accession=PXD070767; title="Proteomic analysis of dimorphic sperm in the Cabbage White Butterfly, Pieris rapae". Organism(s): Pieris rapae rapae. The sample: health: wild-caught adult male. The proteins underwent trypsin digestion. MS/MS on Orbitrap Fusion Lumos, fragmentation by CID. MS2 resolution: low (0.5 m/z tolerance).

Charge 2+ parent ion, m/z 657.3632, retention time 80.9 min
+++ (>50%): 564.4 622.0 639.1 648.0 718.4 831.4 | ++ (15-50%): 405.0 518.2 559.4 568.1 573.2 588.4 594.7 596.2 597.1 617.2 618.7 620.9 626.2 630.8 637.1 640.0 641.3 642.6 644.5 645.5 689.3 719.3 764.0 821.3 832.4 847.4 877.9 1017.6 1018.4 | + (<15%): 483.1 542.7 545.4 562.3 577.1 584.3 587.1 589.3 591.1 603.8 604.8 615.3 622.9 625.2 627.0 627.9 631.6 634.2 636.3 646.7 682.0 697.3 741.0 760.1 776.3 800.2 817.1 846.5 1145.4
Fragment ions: [(622.0, "y10^2"), (718.4, "y6"), (648.0, "p-H2O^2"), (831.4, "y7"), (1017.6, "y8"), (596.2, "b5"), (405.0, "y3"), (518.2, "y4"), (617.2, "y5"), (719.3, "y6 13C"), (832.4, "y7 13C"), (573.2, "y9^2"), (597.1, "b5 13C"), (1018.4, "y8 13C"), (483.1, "b4"), (697.3, "b6"), (1145.4, "y9")]
Candidates:
1. APQWITVITER	almost certain
PTMs: none
Molecular formula: C60H96N16O17
Calculated mass: 1312.7139 Da
Error: -1.6 ppm
Bond coverage: 8 of 10